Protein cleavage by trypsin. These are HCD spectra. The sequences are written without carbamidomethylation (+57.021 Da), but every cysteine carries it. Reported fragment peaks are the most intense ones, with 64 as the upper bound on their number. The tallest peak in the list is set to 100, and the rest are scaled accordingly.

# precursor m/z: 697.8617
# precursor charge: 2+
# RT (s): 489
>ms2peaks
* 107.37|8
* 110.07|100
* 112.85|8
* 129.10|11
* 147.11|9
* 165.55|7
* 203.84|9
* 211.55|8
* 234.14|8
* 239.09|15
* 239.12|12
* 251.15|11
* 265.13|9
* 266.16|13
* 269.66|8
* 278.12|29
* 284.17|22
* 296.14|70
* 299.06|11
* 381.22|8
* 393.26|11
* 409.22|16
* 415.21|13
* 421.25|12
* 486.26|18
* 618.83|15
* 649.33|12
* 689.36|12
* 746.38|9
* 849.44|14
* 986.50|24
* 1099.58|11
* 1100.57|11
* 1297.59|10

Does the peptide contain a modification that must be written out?
Nope.

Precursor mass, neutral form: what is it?
Subtract 1.00728 from the m/z and multiply the result by 2: 1393.709 Da.

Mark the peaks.
147.11 [y1] | 284.17 [y2] | 649.33 [y5] | 849.44 [y7] | 986.50 [y8] | 1099.58 [y9] | 618.83 [y10++] | 296.14 [b3] | 409.22 [b4] | 746.38 [b7] | 129.10 [y1-H2O] | 266.16 [y2-H2O] | 278.12 [b3-H2O] | 381.22 [a4] | 689.36 [precursor-NH3++] | 239.12 [internal HT] | 251.15 [internal HL] | 110.07 [immonium H]

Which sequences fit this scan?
{"ASHLHTVYTTHK": "99%"}